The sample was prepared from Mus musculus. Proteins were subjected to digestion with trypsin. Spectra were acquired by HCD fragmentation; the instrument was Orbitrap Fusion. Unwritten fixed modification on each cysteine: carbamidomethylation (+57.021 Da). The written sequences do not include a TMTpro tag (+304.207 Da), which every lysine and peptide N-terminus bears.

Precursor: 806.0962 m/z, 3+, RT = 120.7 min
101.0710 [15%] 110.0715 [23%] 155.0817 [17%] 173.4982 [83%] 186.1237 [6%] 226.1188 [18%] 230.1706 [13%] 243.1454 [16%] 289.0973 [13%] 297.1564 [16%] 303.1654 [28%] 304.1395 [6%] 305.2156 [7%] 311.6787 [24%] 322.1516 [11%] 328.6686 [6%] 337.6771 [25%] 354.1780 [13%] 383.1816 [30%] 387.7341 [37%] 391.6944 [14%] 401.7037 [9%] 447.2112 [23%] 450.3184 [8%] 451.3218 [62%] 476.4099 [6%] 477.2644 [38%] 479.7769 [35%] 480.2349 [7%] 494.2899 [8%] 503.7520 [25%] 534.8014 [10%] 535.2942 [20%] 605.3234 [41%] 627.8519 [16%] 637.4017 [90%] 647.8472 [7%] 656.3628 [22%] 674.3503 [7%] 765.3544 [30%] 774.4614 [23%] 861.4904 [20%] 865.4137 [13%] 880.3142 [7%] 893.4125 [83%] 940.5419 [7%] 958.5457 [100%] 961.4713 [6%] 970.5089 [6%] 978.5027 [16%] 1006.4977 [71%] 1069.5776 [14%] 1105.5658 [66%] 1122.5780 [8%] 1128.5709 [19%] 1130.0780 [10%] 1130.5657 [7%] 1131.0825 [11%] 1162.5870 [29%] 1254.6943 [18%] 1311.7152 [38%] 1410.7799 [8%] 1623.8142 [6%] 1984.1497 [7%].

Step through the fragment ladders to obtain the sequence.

For the precursor at m/z 806.0962 in charge state 3+, the neutral mass is 2415.267 Da.

The y ions, taken from the C-terminus, build up from water plus a proton (19.018):
y1 451.3218: +432.3040 = K(+304.21)
y2 637.4017: +186.0799 = W
y3 774.4614: +137.0597 = H
y4 861.4904: +87.0290 = S
y5 958.5457: +97.0553 = P
y? 1254.6943: +296.1486 = a gap that this step does not resolve
y? 1311.7152: +57.0209 = G
y? 1410.7799: +99.0647 = V
Intact peptide (MH+) less the final y ion: 1005.49 = a gap that this step does not resolve

b series (read from the N-terminus; start 1.007, a proton):
b2 477.2644: +476.2571 = a mass that would fit D + G, after taking off the terminal +304.21
b3 605.3234: +128.0590 = Q
b4 765.3544: +160.0310 = C(+57.02)
b5 893.4125: +128.0581 = Q
b6 1006.4977: +113.0852 = L/I
b7 1105.5658: +99.0681 = V
b8 1162.5870: +57.0212 = G

That gives [476.2571 Da]QCQLVG[296.1486 Da]PSHWK; these steps do not settle the rest. Each L may be isoleucine.

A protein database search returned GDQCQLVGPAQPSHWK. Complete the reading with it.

(tmtpro)-GD accounts for the 476.2571 gap (calc. 476.256).
PAQ accounts for the 296.1486 gap (calc. 296.148).
The peptide's calculated mass is 2415.261 Da.

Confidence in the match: very strong, 99%
Fragment ions:
958.5457	y5
637.4017	y2
893.4125	b5
1006.4977	b6
1105.5658	b7
451.3218	y1
605.3234	b3
477.2644	b2
1311.7152	y9
387.7341	y3^2
479.7769	y5^2
765.3544	b4
1162.5870	b8
774.4614	y3
110.0715	imm. H
656.3628	y9^2
535.2942	y6-17^2
861.4904	y4
226.1188	internal QP
1254.6943	y8
155.0817	internal GP
627.8519	y8^2
978.5027	a6
297.1564	internal PAQ
101.0710	imm. Q
1069.5776	y6-17
865.4137	a5
354.1780	internal GPAQ
289.0973	internal QC
322.1516	internal PSH
534.8014	y6-18^2
1410.7799	y10
940.5419	y5-18
647.8472	y9-17^2
305.2156	tag ion
304.1395	internal PSH-18
970.5089	y14^2